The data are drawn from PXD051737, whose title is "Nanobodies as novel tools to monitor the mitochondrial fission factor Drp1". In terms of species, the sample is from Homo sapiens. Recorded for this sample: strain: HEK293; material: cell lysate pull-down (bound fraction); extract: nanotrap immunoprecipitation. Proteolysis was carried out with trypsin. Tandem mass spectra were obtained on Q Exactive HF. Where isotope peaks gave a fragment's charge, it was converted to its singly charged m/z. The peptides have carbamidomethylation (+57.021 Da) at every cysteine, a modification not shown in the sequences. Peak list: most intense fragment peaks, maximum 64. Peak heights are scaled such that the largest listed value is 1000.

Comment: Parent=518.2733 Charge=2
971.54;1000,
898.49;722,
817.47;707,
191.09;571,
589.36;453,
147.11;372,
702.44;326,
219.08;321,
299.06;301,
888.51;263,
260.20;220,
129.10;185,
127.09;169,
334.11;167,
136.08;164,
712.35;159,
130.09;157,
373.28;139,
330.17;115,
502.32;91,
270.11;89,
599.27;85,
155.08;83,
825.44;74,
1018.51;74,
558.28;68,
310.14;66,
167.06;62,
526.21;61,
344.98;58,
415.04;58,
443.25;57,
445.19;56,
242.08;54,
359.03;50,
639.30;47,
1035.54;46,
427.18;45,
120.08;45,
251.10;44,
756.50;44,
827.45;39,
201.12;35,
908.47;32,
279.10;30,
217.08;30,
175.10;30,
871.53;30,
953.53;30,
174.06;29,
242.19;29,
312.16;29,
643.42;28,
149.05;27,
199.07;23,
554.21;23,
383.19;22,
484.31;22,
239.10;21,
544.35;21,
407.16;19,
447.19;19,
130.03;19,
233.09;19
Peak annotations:
y1: 147.11
y2: 260.20
y3: 373.28
y4: 502.32
y5: 589.36
y6: 702.44
y7: 817.47
y8: 888.51
b2: 219.08
b3: 334.11
b4: 447.19
y1-H2O: 129.10
y1-NH3: 130.09
y2-H2O: 242.19
y4-H2O: 484.31
b2-CH4SO: 155.08
b3-CH4SO: 270.11
b4-CH4SO: 383.19
b6-CH4SO: 599.27
b7-CH4SO: 712.35
b8-CH4SO: 825.44
a2: 191.09
precursor: 1035.54
int. SE-H2O: 199.07
int. LS: 201.12
int. SE: 217.08
int. LSE-H2O: 312.16
int. LSE: 330.17
int. LSEL: 443.25
int. DLSE: 445.19
Leading candidate: M(ox)ADLSELLK
Probability: 99%
Mods: oxidation on M1
Theoretical neutral mass: 1034.5318 Da
Mass error: +0.2 ppm
Bonds covered: 8 of 8
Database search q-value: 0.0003
Protein match: Heme oxygenase 2 (HMOX2, P30519)
Precursor neutral mass: 1034.532 Da